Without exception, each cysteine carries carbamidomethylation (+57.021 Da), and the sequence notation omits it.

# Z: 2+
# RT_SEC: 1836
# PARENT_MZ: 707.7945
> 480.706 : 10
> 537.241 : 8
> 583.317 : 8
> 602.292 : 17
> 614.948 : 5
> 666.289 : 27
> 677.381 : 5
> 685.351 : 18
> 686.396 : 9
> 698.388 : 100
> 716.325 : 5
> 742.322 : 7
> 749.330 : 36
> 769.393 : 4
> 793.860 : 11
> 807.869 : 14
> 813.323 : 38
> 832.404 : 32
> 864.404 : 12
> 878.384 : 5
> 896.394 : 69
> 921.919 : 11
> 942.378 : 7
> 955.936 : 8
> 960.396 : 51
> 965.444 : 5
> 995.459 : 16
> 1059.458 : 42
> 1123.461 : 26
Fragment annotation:
537.24	y4+
666.29	y5+
813.32	y6+
960.40	y7+
480.71	y7++
1123.46	y8+
602.29	y5-CH4SO+
749.33	y6-CH4SO+
896.39	y7-CH4SO+
942.38	y7-H2O+
1059.46	y8-CH4SO+
Candidates:
1. GSFYFM[+15.9949]EM[+15.9949]NTR, 99%
Modified residues: oxidation on M6 and oxidation on M8
Mass error: +3.6 ppm
Matched intensity: 55%
Bond coverage: 5 of 10
Neutral mass: 1413.574 Da

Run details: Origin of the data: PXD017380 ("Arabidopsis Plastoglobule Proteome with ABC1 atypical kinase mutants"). The sample analysed here came from Arabidopsis thaliana. Conditions of this sample: strain: Col-0; time: 2.5 weeks growth; medium: soil, 16 hour photoperiod. Cleavage enzyme: trypsin. Acquisition instrument: Q Exactive.